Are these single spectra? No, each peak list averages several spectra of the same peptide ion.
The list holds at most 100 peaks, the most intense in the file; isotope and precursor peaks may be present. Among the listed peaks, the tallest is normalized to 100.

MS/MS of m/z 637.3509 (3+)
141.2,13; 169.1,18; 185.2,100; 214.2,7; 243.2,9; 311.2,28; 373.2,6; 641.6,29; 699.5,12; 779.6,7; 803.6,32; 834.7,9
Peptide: LVATEN[Deamidated]GGLHNPSVLLFK, 55% / LVATENGGLHN[Deamidated]PSVLLFK, 5%
The peaks do not settle the modification site.
Peaks accounted for for the first candidate: y7+ = 803.6 | y12++ = 641.6 | a2+ = 185.2

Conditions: The sample was taken from Zea mays. MS/MS fragmentation: HCD. Expect fragment mass errors of up to 0.5 m/z.